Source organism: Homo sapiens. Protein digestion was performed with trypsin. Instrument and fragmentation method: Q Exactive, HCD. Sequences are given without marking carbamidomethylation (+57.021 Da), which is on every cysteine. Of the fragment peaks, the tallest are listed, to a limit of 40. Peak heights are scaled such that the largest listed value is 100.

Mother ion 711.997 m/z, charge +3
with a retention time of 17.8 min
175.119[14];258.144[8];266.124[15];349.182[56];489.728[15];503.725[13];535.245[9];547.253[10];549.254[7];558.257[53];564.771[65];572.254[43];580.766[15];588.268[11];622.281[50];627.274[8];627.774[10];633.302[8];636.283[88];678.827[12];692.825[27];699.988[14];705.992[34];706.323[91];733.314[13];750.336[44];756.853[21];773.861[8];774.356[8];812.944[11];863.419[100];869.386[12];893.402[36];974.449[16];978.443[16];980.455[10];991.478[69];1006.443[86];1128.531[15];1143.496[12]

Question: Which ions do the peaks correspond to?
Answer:
175.12	y1
266.12	internal HQ
349.18	y3
503.73	b10^2
535.25	y5
564.77	y10^2
572.25	b11^2
588.27	b6
622.28	y6
627.27	b12-H2O^2
627.77	b12-NH3^2
633.30	y11^2
636.28	b12^2
692.83	b13^2
705.99	parent-H2O^3
706.32	parent-NH3^3
733.31	y7-NH3
750.34	y7
756.85	b14^2
773.86	y14^2
774.36	y14^2 iso1
863.42	y8
869.39	b9
893.40	b17^2
974.45	y9-NH3
978.44	a10
991.48	y9
1006.44	b10
1128.53	y10
1143.50	b11

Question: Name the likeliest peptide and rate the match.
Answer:
1. SSAGERHGSHHQLQSADSSR	99%

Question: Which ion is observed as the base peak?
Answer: The ion y8 accounts for m/z 863.419: the last 8 residues (LQSADSSR), charge 1+.